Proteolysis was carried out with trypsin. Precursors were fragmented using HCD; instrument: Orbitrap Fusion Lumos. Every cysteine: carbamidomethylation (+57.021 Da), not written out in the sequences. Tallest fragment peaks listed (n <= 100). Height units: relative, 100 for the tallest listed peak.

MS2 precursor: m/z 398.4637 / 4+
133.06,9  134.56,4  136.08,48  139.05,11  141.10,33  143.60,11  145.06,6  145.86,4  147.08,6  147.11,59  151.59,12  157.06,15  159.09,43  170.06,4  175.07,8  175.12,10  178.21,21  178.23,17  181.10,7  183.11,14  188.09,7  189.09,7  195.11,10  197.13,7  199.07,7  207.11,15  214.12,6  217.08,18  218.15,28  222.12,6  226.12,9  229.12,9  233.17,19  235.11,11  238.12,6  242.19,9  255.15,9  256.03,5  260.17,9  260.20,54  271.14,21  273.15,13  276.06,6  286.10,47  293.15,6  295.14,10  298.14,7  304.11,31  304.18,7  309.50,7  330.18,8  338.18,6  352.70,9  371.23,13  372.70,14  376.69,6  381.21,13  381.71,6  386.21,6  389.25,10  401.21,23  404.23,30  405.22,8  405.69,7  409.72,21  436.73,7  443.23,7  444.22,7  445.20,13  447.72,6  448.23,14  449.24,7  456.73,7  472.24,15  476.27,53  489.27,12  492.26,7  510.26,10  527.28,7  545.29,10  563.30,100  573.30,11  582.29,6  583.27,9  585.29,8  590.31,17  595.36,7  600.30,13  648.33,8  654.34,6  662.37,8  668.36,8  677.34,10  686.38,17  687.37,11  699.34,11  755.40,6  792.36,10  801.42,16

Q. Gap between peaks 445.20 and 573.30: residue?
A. Here the gap is 128.10, a match for lysine (K) with its residue mass of 128.09.

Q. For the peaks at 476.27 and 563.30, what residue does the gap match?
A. It works out to 87.03, which fits serine (S) (residue mass 87.03).

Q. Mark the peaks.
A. y_1 (147.11); y_2 (260.20); y_4 (476.27); y_5 (563.30); y_6 (662.37); b_2 (330.18); b_3 (445.20); b_4 (573.30); b_5 (686.38); b_6 (801.42); b_6²⁺ (401.21); y_2-H2O (242.19); y_3-H2O (371.23); y_5-H2O (545.29); y_5-H2O²⁺ (273.15); b_7-NH3²⁺ (456.73); internal SSE-H2O (286.10); internal SSE (304.11); internal DKLD (472.24)

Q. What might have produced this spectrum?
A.
1. SK(+114.04)DKLDQVSSEIK: 0.90
2. SKDK(+114.04)LDQVSSEIK: 0.05
The site of the modification is ambiguous.